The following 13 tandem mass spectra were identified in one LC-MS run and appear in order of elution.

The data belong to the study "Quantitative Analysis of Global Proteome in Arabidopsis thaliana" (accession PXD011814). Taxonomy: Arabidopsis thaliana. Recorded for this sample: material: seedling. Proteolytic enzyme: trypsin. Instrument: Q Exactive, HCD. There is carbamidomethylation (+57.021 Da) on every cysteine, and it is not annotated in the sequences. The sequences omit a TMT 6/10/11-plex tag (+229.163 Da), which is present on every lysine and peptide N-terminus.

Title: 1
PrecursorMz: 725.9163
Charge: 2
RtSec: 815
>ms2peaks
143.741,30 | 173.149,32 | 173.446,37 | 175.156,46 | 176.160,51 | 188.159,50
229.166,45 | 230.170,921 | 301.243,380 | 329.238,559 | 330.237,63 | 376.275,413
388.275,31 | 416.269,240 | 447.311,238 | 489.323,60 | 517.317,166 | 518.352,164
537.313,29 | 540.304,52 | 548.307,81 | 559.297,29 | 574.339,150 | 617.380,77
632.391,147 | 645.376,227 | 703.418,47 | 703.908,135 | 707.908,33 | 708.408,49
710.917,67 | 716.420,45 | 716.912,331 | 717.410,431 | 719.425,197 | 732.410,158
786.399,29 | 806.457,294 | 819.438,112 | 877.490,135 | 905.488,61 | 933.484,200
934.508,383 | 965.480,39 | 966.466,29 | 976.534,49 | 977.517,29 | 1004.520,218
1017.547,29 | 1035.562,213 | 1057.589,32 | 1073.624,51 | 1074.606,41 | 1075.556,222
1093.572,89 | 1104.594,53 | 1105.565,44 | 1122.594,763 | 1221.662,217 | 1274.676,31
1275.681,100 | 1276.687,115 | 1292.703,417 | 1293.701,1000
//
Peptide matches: {"VSTGASSNAAK": 0.99}
Formula: C55[13C]8H109N15[15N]2O21
Intensity explained: 70%
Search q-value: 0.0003
Fragment matches: 230.170 [tag ion], 1122.594 [y10], 329.238 [b1], 717.410 [p-H2O++ isotope], 376.275 [y1], 934.508 [y8], 301.243 [a1], 716.912 [p-H2O++], 806.457 [y6], 416.269 [b2], 447.311 [y2], 645.376 [b5], 1075.556 [b10], 1004.520 [b9], 1035.562 [y9], 933.484 [b8], 719.425 [y5], 517.317 [b3], 518.352 [y3], 732.410 [b6], 574.339 [b4], 632.391 [y4], 877.490 [y7], 819.438 [b7], 617.380 [a5], 905.488 [a8], 489.323 [a3], 1105.565 [y10-NH3], 388.275 [a2], 1017.547 [y9-H2O]

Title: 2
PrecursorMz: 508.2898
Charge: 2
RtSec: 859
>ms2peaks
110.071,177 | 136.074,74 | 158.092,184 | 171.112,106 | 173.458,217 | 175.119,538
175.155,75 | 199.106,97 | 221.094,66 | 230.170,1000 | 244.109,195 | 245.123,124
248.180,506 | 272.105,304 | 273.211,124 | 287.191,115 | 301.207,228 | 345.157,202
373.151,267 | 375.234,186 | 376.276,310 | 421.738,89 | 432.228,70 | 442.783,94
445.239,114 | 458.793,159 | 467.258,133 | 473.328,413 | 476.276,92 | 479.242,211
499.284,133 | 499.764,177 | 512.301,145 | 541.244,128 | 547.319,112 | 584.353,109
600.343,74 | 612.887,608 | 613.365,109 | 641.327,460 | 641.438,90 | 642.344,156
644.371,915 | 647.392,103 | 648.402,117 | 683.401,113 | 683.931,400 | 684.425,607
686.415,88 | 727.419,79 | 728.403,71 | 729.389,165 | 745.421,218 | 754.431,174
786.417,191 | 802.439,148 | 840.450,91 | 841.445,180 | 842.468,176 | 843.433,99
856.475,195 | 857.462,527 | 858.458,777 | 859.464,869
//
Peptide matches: {"GPGAELSR": 0.90}
Formula: C40[13C]4H75N12[15N]O14
Intensity explained: 18%
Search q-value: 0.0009
Fragment matches: 230.170 [tag ion], 175.119 [y1], 375.234 [y3], 158.092 [y1-NH3], 754.431 [b6], 729.389 [y7], 512.301 [b4], 499.284 [p-H2O++], 245.123 [y2-NH3], 287.191 [b1]

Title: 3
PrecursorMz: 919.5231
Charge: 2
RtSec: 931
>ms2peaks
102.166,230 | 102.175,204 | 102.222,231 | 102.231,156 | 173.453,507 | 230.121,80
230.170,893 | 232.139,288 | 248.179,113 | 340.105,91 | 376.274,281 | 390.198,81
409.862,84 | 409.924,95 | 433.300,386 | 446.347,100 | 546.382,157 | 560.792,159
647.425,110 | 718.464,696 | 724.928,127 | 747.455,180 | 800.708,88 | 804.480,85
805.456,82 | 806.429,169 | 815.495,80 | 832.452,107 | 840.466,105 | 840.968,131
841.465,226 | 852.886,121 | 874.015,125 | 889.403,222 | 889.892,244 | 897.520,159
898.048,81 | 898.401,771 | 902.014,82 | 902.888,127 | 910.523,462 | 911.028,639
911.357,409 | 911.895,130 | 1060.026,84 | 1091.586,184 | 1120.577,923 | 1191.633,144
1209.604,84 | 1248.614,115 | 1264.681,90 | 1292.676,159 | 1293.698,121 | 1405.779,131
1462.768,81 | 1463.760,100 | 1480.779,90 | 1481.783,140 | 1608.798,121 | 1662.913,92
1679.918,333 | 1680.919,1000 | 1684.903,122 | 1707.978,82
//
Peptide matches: {"CKGNSDATLGK": 0.99}
Formula: C69[13C]12H139N18[15N]3O24S
Intensity explained: 42%
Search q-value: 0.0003
Fragment matches: 1120.577 [b6], 230.170 [tag ion], 718.464 [y5], 911.028 [p-H2O++ isotope], 910.523 [p-H2O++], 433.300 [y2], 376.274 [y1], 1091.586 [y9], 747.455 [b2], 560.792 [b6++], 1292.676 [b8], 546.382 [y3], 1191.633 [b7], 724.928 [y10++], 647.425 [y4], 1463.760 [b10 isotope], 804.480 [b3], 1462.768 [b10], 390.198 [b1], 815.495 [y6-H2O]

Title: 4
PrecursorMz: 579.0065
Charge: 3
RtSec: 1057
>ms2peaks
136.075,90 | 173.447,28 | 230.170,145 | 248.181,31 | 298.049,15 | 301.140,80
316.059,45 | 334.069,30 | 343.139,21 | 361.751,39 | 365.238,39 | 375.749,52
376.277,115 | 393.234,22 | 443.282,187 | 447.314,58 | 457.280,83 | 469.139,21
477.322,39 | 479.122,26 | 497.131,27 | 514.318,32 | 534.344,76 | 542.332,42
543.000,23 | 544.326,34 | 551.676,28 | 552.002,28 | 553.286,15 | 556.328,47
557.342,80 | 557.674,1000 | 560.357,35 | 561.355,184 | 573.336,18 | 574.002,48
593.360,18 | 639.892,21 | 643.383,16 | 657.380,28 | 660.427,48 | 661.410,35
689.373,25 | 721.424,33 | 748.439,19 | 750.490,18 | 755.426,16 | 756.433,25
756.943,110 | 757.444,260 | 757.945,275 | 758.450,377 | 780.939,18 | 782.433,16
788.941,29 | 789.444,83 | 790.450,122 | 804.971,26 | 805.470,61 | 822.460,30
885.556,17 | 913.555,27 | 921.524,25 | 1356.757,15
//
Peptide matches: {"YKYPTM[Oxidation]TK": 0.90}
Formula: C72[13C]12H134N13[15N]3O20S
Intensity explained: 39%
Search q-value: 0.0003
Fragment matches: 557.674 [p-CH4SO+++], 230.170 [tag ion], 376.277 [y1], 136.075 [Y immonium], 457.280 [b3++], 375.749 [b2++], 556.328 [b5++], 365.238 [a1], 477.322 [y2], 560.357 [y3-CH4SO], 661.410 [y4-CH4SO], 822.460 [y5], 913.555 [b3], 921.524 [y6-CH4SO], 393.234 [b1], 750.490 [b2], 573.336 [p-NH3+++], 885.556 [a3]

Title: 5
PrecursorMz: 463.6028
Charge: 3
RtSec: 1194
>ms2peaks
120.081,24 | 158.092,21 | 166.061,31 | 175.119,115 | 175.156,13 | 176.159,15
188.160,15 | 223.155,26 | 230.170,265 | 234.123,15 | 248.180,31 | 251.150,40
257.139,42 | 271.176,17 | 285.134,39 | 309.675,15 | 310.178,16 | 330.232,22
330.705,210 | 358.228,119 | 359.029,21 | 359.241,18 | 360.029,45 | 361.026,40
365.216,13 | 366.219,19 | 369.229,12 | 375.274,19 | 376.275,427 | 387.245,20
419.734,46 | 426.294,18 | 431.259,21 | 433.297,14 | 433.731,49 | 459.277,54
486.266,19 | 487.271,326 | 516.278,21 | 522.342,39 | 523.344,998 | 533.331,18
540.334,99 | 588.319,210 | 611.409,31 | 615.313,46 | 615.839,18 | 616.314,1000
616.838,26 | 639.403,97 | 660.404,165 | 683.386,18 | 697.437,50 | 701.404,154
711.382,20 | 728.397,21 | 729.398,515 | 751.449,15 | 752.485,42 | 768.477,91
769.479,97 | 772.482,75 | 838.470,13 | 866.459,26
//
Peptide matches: {"QEELHFK": 0.99}
Formula: C58[13C]8H103N13[15N]2O17
Intensity explained: 77%
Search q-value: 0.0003
Fragment matches: 616.314 [b3], 523.344 [y2], 729.398 [b4], 376.275 [y1], 487.271 [b2], 230.170 [tag ion], 588.319 [a3], 330.705 [y3++], 660.404 [y3], 701.404 [a4], 358.228 [b1], 459.277 [a2], 433.731 [b5++], 257.139 [int HF-CO], 251.150 [int LH], 285.134 [int HF], 223.155 [int LH-CO], 866.459 [b5], 120.081 [F immonium], 330.232 [a1], 387.245 [y4++], 711.382 [b4-H2O]

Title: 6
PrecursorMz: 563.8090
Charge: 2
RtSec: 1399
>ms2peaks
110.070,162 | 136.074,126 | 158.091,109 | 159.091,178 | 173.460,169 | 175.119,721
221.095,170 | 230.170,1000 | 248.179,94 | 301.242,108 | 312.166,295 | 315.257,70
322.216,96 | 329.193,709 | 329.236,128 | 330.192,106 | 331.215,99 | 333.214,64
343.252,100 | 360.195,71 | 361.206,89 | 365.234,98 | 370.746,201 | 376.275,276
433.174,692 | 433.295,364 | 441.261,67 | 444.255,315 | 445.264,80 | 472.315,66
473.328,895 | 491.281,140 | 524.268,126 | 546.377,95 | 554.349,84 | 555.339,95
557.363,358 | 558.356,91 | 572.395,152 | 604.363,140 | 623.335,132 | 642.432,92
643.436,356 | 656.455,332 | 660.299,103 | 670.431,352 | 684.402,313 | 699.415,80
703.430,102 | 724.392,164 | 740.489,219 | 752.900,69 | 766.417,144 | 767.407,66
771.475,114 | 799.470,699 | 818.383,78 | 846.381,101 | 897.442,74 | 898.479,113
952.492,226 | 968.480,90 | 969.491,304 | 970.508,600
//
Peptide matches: {"MYVTLDR": 0.90}
Formula: C47[13C]4H84N11[15N]O14S
Intensity explained: 20%
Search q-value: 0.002
Fragment matches: 230.170 [tag ion], 175.119 [y1], 952.492 [b6], 724.392 [b4], 623.335 [b3], 136.074 [Y immonium], 524.268 [b2], 158.091 [y1-NH3], 361.206 [b1], 333.214 [a1]

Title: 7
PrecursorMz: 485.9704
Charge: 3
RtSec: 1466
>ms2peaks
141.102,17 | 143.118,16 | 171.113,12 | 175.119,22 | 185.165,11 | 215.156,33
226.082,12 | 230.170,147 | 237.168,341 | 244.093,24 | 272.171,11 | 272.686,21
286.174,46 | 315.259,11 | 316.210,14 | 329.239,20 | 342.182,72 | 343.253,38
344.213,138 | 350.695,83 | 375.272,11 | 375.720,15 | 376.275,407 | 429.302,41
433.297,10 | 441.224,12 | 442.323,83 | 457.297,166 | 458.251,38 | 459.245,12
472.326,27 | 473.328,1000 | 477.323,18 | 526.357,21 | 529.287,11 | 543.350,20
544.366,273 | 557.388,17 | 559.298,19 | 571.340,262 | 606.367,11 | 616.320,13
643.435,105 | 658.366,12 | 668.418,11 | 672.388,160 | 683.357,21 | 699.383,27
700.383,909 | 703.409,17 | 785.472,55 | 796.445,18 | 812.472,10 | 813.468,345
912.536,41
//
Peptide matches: {"NINELVAPK": 0.99}
Formula: C60[13C]8H116N14[15N]2O18
Intensity explained: 86%
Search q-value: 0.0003
Fragment matches: 473.328 [y2], 700.383 [b4], 376.275 [y1], 813.468 [b5], 237.168 [y2++], 544.366 [y3], 571.340 [b3], 457.297 [b2], 672.388 [a4], 230.170 [tag ion], 344.213 [b1], 643.435 [y4], 785.472 [a5], 429.302 [a2], 912.536 [b6], 244.093 [int NE], 526.357 [y3-H2O], 683.357 [b4-NH3], 272.686 [y3++], 543.350 [a3], 796.445 [b5-NH3], 143.118 [int VA-CO], 226.082 [int NE-H2O], 171.113 [int VA]

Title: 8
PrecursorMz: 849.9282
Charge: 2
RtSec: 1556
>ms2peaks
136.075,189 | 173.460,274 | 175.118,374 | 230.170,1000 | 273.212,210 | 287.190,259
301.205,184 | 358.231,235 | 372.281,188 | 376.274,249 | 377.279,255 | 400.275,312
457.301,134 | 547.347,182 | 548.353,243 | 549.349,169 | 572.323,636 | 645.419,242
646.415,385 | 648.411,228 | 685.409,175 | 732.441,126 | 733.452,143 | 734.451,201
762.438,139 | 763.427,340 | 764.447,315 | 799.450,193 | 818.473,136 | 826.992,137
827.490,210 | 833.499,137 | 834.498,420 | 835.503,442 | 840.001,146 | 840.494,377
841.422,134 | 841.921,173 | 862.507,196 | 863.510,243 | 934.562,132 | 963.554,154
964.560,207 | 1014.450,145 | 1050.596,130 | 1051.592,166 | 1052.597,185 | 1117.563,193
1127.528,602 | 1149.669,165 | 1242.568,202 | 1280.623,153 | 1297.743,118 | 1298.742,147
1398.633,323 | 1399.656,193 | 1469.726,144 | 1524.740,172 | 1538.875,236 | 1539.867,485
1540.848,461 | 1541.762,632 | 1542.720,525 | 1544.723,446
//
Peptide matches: {"AGVDINCGTYMLR": 0.99}
Formula: C69[13C]4H120N19[15N]O22S2
Intensity explained: 33%
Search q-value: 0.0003
Fragment matches: 230.170 [tag ion], 572.323 [b4], 1127.528 [y9], 175.118 [y1], 1398.633 [y12], 358.231 [b2], 273.212 [a1], 1242.568 [y10], 1117.563 [b9], 799.450 [b6], 136.075 [Y immonium], 301.205 [b1], 685.409 [b5], 841.921 [p-NH3++ isotope], 1524.740 [b12], 1280.623 [b10], 1014.450 [y8], 841.422 [p-NH3++], 457.301 [b3]

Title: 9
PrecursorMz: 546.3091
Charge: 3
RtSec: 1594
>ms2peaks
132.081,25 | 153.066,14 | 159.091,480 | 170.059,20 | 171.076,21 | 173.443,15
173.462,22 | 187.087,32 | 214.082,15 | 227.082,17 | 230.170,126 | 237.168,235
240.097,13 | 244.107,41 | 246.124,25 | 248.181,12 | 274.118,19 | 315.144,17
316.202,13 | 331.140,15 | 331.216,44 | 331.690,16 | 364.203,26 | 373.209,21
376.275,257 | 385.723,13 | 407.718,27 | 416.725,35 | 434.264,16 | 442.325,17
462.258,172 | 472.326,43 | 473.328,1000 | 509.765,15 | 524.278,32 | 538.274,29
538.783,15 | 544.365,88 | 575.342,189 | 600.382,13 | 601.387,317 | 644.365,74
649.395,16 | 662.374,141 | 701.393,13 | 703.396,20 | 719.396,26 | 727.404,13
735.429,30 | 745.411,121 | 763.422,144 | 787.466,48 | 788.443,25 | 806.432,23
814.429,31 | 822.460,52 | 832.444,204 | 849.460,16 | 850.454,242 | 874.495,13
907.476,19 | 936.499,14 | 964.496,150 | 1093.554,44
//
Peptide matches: {"TMISTSWGAPK": 0.99}
Formula: C68[13C]8H123N15[15N]2O20S
Intensity explained: 83%
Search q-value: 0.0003
Fragment matches: 473.328 [y2], 159.091 [W immonium], 601.387 [y4], 376.275 [y1], 850.454 [b6], 237.168 [y2++], 832.444 [b6-H2O], 575.342 [b3], 462.258 [b2], 763.422 [b5], 662.374 [b4], 230.170 [tag ion], 745.411 [b5-H2O], 544.365 [y3], 644.365 [b4-H2O], 822.460 [a6], 787.466 [y5], 1093.554 [b8], 331.216 [b1], 244.107 [int WG], 735.429 [a5], 246.124 [int SW-CO], 274.118 [int SW], 315.144 [int WGA], 434.264 [a2], 331.140 [int SWG], 385.723 [y5-NH3++], 874.495 [y6]

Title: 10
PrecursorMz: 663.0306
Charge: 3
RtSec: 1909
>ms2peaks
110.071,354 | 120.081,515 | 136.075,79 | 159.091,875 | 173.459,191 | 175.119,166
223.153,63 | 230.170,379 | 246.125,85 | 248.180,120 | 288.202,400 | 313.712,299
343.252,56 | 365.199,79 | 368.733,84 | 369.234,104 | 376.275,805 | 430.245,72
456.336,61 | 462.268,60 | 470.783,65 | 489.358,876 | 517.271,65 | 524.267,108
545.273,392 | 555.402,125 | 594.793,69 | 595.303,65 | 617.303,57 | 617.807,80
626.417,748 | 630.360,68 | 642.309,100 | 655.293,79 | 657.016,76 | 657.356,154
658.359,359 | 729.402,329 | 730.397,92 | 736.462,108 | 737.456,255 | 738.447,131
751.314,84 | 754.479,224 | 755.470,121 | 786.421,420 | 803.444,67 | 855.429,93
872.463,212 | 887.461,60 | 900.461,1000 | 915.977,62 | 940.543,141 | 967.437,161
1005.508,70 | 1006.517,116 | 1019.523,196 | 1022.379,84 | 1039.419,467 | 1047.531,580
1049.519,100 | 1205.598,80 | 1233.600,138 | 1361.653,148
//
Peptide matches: {"AEDLAGNFWQHLK": 0.99}
Formula: C86[13C]8H141N21[15N]2O24
Intensity explained: 70%
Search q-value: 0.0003
Fragment matches: 900.461 [b7], 489.358 [y2], 159.091 [W immonium], 376.275 [y1], 626.417 [y3], 1047.531 [b8], 120.081 [F immonium], 786.421 [b6], 545.273 [b3], 230.170 [tag ion], 658.359 [b4], 110.071 [H immonium], 729.402 [b5], 313.712 [y3++], 737.456 [y4-NH3], 754.479 [y4], 872.463 [a7], 657.356 [p-NH3+++], 1361.653 [b10], 940.543 [y5], 1233.600 [b9], 736.462 [y4-H2O], 369.234 [y4-NH3++], 657.016 [p-H2O+++], 430.245 [b2], 470.783 [y5++], 462.268 [y5-NH3++]

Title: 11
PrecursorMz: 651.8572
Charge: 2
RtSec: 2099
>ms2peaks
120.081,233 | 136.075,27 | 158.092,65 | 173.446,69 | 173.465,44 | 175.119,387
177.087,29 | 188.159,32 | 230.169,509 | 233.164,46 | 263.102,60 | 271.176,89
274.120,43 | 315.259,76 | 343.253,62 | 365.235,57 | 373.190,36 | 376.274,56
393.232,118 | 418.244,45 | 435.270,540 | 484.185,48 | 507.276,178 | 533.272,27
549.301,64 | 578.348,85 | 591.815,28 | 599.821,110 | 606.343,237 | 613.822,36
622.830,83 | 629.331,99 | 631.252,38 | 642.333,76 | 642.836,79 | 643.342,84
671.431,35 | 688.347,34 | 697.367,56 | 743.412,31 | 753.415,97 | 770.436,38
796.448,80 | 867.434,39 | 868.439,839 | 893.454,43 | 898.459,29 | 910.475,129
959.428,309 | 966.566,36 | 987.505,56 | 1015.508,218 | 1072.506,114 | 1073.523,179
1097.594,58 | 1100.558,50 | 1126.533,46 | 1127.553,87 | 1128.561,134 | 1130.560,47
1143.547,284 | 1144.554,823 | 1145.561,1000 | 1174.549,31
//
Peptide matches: {"YNVFDFLR": 0.99}
Formula: C60[13C]4H92N13[15N]O15
Intensity explained: 47%
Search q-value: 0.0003
Fragment matches: 868.439 [b5], 435.270 [y3], 230.169 [tag ion], 175.119 [y1], 606.343 [b3], 120.081 [F immonium], 1015.508 [b6], 507.276 [b2], 910.475 [y7], 393.232 [b1], 753.415 [b4], 271.176 [y2-NH3], 578.348 [a3], 643.342 [p-NH3++], 158.092 [y1-NH3], 263.102 [int FD], 365.235 [a1], 697.367 [y5], 418.244 [y3-NH3], 893.454 [y7-NH3], 533.272 [y4-NH3], 136.075 [Y immonium]

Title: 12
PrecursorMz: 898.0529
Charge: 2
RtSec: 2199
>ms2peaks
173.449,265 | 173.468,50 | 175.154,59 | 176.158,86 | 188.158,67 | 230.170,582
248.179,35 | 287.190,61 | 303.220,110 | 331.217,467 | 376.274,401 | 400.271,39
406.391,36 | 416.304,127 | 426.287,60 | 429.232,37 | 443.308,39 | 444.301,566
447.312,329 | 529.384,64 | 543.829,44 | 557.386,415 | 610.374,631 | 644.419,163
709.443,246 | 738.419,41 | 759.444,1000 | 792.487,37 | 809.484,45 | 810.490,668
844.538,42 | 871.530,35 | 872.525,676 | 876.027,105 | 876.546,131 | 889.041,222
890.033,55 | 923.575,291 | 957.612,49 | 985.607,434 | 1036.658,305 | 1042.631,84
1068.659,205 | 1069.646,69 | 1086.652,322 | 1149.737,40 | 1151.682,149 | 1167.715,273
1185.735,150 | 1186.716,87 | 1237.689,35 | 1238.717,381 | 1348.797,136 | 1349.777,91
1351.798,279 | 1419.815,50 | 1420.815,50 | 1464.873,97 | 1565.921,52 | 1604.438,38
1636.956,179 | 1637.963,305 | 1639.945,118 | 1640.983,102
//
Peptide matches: {"TILSDLITVYAK": 0.99}
Formula: C78[13C]8H145N15[15N]2O23
Intensity explained: 80%
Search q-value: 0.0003
Fragment matches: 759.444 [b5], 872.525 [b6], 810.490 [y5], 610.374 [y3], 230.170 [tag ion], 444.301 [b2], 331.217 [b1], 985.607 [b7], 557.386 [b3], 376.274 [y1], 1238.717 [y9], 447.312 [y2], 1086.652 [b8], 1036.658 [y7], 923.575 [y6], 1351.798 [y10], 1167.715 [b9-H2O], 709.443 [y4], 889.041 [p-H2O++], 1068.659 [b8-H2O], 644.419 [b4], 1185.735 [b9], 1151.682 [y8], 1348.797 [b10], 416.304 [a2], 303.220 [a1], 1464.873 [y11], 529.384 [a3], 426.287 [b2-H2O], 1419.815 [b11], 1420.815 [b11 isotope], 957.612 [a7], 792.487 [y5-H2O], 429.232 [int ILSD]

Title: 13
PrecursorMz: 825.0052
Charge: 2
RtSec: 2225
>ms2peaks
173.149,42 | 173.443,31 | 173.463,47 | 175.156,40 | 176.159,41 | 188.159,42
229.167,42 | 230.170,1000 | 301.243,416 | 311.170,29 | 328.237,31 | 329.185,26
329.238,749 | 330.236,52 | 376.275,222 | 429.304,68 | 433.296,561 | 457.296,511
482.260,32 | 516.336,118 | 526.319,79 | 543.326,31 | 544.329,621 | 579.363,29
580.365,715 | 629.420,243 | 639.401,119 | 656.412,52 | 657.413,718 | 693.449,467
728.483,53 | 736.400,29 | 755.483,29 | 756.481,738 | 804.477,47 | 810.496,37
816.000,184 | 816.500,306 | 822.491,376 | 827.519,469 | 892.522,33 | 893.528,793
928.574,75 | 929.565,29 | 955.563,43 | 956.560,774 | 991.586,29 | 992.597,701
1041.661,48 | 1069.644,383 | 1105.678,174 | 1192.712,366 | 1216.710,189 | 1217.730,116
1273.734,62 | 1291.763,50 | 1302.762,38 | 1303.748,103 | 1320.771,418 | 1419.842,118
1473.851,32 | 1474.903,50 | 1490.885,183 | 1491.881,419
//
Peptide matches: {"VQSIVAEIFGK": 0.99}
Formula: C71[13C]8H131N15[15N]2O20
Intensity explained: 87%
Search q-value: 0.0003
Fragment matches: 230.170 [tag ion], 893.528 [y6], 956.560 [b7], 329.238 [b1], 756.481 [b5], 657.413 [b4], 580.365 [y3], 992.597 [y7], 544.329 [b3], 433.296 [y2], 457.296 [b2], 827.519 [b6], 693.449 [y4], 1320.771 [y10], 301.243 [a1], 1069.644 [b8], 822.491 [y5], 1192.712 [y9], 816.500 [p-H2O++ isotope], 629.420 [a4], 376.275 [y1], 1216.710 [b9], 816.000 [p-H2O++], 1105.678 [y8], 639.401 [b4-H2O], 516.336 [a3], 1303.748 [y10-NH3], 526.319 [b3-H2O], 429.304 [a2], 1273.734 [b10], 728.483 [a5], 804.477 [y5-H2O], 1302.762 [y10-H2O], 810.496 [b6-NH3]